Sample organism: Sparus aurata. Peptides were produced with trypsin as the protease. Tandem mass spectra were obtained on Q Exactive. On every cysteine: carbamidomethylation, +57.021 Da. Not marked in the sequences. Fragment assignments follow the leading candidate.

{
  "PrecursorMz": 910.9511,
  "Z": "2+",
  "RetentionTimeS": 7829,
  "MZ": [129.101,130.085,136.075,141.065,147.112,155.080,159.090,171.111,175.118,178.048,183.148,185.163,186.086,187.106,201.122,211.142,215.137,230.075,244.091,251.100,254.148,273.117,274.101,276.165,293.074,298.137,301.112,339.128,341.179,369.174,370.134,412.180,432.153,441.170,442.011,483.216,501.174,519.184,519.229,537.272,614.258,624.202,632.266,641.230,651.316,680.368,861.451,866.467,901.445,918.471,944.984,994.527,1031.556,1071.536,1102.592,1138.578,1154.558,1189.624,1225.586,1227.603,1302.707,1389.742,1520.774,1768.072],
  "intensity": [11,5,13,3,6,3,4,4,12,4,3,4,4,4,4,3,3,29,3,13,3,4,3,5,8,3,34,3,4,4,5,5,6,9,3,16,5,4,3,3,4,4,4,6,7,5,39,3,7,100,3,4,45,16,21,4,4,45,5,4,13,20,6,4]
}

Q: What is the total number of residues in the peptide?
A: 17 residues.

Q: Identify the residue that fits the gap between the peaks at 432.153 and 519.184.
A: A difference of 87.031 is observed; it matches serine (S), residue mass 87.032.

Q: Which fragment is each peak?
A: y1 +R = 175.118 | y2 +T = 276.165 | y4 +NF = 537.272 | y5 +N = 651.316 | y7 +PI = 861.451 | y8 +G = 918.471 | y9 +I = 1031.556 | y10 +A = 1102.592 | y11 +S = 1189.624 | y12 +L = 1302.707 | y13 +S = 1389.742 | y14 +M = 1520.774 | b2 +DN = 230.075 | b3 +A = 301.112 | b4 +M = 432.153 | b5 +S = 519.184 | b6 +L = 632.266 | y8-17 = 901.445 | b5-18 = 501.174 | b6-18 = 614.258 | a3 = 273.117 | int(GP) = 155.080 | int(IG) = 171.111 | int(PI-28) = 183.148 | int(NA) = 186.086 | int(SL) = 201.122 | int(PI) = 211.142

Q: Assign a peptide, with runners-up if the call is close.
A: DNAMSLSAIGPINNFTR
Est. probability: 99%